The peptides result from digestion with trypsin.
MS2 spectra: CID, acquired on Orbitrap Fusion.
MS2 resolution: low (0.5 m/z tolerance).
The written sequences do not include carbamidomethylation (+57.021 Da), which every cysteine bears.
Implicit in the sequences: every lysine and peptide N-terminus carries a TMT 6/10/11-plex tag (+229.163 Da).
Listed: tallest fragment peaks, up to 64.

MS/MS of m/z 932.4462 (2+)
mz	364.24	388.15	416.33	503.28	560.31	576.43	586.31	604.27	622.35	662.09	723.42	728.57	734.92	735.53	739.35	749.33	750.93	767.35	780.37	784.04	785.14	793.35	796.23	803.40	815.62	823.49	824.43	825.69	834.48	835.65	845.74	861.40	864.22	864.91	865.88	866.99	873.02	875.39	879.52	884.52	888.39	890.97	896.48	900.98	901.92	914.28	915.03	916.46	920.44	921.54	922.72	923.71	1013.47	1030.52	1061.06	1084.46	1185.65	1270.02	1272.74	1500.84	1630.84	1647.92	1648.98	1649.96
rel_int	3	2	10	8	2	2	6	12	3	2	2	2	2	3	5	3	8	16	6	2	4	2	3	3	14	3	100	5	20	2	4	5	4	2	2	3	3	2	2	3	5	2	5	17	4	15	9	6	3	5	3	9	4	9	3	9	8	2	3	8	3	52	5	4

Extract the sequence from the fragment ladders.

With m/z 932.4462 and charge 2+, the precursor has a neutral mass of 1862.878 Da.

In the y series, reading runs from the C-terminus and begins at water plus a proton (19.018):
y(n) 364.24: +345.22 = unidentified residues
y(n) 780.37: +416.13 = unidentified residues
y(n) 1030.52: +250.15 = a gap that could be H + L/I, or S + Y
Whole peptide (MH+) minus the last y ion: 833.37 = unidentified residues

b ions read from the N-terminal end; the starting point is a proton (1.007):
b(n) 622.35: +621.34 = unidentified residues
b(n) 735.53: +113.18 = L/I
b(n) 834.48: +98.95 = V
b(n) 921.54: +87.06 = S
b(n) 1084.46: +162.92 = Y
b(n) 1185.65: +101.19 = T
b(n) 1272.74: +87.09 = S
b(n) 1500.84: +228.10 = a gap that could be D + L/I, or E + V, or M + P, or N + N
b(n) 1647.92: +147.08 = F
Going from the last b ion to the whole peptide (MH+ minus water): 197.95 = a gap that could be P + T, or V + V

Combined: <621.34>LVSYTS<228.10>F<197.95>. These steps give only the mass of each gap. Leu and Ile weigh the same, so both are written L.

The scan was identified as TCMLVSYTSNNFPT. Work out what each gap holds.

Gap 621.34 -> [TMT6plex]-TC[Carbamidomethyl]M (621.282)
Gap 228.10 -> NN (228.086)
Gap 197.95 -> PT (198.100)
Its calculated mass is 1862.875 Da, and the precursor gives 1862.878.

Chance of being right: 0.99
Assigned peaks:
364.24 → y3
604.27 → b3-H2O
622.35 → b3
735.53 → b4
780.37 → y7
834.48 → b5
835.65 → b5 13C
921.54 → b6
922.72 → b6 13C
923.71 → p-H2O^2
1013.47 → y9-NH3
1030.52 → y9
1084.46 → b7
1185.65 → b8
1272.74 → b9
1500.84 → b11
1630.84 → b12-NH3
1647.92 → b12
1648.98 → b12 13C